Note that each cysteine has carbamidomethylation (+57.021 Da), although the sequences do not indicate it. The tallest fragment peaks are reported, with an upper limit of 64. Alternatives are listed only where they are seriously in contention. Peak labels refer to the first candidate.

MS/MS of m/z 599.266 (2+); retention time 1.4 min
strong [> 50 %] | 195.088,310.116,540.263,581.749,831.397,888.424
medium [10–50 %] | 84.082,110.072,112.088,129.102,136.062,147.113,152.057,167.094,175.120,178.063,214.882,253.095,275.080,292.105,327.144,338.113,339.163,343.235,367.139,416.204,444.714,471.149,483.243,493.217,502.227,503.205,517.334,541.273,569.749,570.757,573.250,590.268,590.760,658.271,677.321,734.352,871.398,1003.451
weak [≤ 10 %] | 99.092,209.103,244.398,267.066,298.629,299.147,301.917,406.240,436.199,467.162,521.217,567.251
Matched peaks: 110.072 -> H immonium | 112.088 -> R-NH3 immonium | 167.094 -> a2 | 175.120 -> y1 | 195.088 -> b2 | 253.095 -> internal-HD | 292.105 -> b3-H2O | 310.116 -> b3 | 339.163 -> y7++ | 367.139 -> b4 | 416.204 -> y9++ | 436.199 -> y10-NH3++ | 444.714 -> y10++ | 483.243 -> y5 | 493.217 -> y11-H2O++ | 502.227 -> y11++ | 503.205 -> b6-H2O | 521.217 -> b6 | 540.263 -> y6 | 570.757 -> y12++ | 590.268 -> precursor-H2O++ | 590.760 -> precursor-NH3++ | 658.271 -> b7 | 677.321 -> y7 | 734.352 -> y8 | 831.397 -> y9 | 871.398 -> y10-NH3 | 888.424 -> y10 | 1003.451 -> y11
Sequences that fit:
  GHDGPGHGGGGHR (prob. 0.99)
Formula: C47H68N22O16; Theoretical neutral mass: 1196.5184 Da; Explained intensity: 66%; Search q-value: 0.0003; Source protein: Serine/threonine-protein phosphatase 1 regulatory subunit 10 (PPP1R10, Q96QC0)

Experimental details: The sample originates from Homo sapiens. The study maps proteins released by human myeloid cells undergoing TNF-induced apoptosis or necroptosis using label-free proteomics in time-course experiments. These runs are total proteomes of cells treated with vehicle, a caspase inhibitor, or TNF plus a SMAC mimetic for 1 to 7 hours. The sample: time: 7 h; method: label-free. Enzymatic digestion was performed using trypsin. The experiment used HCD for fragmentation.